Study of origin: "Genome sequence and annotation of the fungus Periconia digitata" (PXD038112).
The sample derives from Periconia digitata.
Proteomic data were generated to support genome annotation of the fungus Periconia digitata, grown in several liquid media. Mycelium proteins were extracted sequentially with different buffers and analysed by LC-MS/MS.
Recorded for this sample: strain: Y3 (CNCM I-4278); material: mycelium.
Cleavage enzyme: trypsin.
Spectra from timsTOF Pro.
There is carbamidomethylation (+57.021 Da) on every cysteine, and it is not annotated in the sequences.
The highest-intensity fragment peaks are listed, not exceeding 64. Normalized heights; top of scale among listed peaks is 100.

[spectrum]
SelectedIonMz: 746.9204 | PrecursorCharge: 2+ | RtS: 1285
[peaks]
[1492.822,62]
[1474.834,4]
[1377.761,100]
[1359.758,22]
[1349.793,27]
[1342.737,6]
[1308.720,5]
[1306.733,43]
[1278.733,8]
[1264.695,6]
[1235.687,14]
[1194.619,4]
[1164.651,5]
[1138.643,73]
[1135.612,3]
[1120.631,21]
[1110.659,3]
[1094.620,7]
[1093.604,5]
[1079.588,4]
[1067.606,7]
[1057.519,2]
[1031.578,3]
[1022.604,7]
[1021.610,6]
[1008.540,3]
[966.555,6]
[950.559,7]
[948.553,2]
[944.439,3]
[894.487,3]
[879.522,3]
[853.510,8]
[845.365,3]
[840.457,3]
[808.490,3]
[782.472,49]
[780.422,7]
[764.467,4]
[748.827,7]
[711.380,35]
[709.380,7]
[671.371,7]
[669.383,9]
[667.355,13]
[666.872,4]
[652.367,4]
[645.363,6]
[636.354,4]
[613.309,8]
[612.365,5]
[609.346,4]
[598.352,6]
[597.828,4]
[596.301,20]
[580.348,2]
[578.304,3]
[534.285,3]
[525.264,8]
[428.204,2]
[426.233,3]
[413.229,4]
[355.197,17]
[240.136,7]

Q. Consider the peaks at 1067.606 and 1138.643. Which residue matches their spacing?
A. Gap: 71.037 | Match: alanine (A) | Residue mass: 71.037

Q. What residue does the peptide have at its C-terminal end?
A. Proline, i.e. P.

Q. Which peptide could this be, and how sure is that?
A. LGKPTTLAPSTAPAAP - confident

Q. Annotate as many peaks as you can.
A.
- y4, 355.197
- y5, 426.233
- internal-PSTAPA, 525.264
- b6-H2O, 580.348
- y7-H2O, 596.301
- b6, 598.352
- b13-H2O++, 609.346
- b14-NH3++, 645.363
- b8-H2O, 764.467
- b8, 782.472
- b9, 879.522
- b10-H2O, 948.553
- b10, 966.555
- b11, 1067.606
- b12-H2O, 1120.631
- b12, 1138.643
- y13, 1194.619
- b13, 1235.687
- a14, 1278.733
- b14, 1306.733
- b15-H2O, 1359.758
- b15, 1377.761
- parent, 1492.822